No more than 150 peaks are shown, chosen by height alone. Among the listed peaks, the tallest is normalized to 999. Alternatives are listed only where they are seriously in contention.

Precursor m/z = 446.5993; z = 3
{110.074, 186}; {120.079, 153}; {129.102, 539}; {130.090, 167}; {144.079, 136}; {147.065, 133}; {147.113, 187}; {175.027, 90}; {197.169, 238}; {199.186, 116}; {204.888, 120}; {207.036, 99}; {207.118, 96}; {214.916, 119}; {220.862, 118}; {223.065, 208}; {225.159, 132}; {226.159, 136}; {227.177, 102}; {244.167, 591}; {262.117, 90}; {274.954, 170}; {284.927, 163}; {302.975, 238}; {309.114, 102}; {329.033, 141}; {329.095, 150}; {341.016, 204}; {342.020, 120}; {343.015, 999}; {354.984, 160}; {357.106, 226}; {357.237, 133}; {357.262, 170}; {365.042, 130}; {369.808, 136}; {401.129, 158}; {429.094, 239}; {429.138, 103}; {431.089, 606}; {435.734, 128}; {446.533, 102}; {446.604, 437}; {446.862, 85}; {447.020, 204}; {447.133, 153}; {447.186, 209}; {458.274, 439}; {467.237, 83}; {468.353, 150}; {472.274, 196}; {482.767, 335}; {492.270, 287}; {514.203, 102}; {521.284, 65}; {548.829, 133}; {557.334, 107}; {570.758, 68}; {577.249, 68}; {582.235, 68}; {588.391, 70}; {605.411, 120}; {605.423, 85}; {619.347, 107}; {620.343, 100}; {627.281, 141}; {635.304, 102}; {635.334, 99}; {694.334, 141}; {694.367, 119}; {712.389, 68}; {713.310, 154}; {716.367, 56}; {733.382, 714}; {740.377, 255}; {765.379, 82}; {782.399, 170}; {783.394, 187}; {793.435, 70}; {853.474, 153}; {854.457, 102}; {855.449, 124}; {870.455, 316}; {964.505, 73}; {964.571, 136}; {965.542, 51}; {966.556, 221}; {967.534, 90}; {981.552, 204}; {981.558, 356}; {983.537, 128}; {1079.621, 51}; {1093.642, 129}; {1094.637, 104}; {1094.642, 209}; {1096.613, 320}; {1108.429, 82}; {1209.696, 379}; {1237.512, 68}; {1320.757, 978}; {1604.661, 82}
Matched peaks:
- y6, 733.382
- y2, 244.167
- y1-H2O, 129.102
- parent 3+, 446.604
- y10, 1209.696
- b8-NH3 2+, 482.767
- y9, 1096.613
- y7, 870.455
- y8 2+, 492.270
- b9, 1094.642
- b8, 981.552
- y4, 472.274
- y1, 147.113
- imm H, 110.074
- imm F, 120.079
- b4, 468.353
- b2-NH3, 225.159
- y7 2+, 435.734
- y8, 983.537
- b5, 605.411
- y5, 619.347
- int. HNFD, 514.203
- b5-NH3, 588.391
- y6-NH3, 716.367
Potential peptides:
1. KIIIHNFDIPK	0.99
Modified residues: none | Chemical formula: C64H104N16O15 | Monoisotopic mass: 1336.7867 Da | Precursor error: -7.9 ppm | Bond coverage: 10 of 10 | Protein match: Prolactin-inducible protein homolog (PIP, P60989) | Position in protein: 34-44 | Protein's organism: Pan troglodytes | Precursor neutral mass: 1336.776 Da | Order not fixed by the main ion series: none

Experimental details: The study covers Pan troglodytes and Pongo pygmaeus. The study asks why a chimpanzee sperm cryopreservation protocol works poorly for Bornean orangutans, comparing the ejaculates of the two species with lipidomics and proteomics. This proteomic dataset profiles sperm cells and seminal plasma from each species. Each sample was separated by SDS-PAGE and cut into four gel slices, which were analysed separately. The sample: material: seminal plasma. The peptides come from proteins digested with trypsin. Analysis was carried out on Orbitrap Fusion.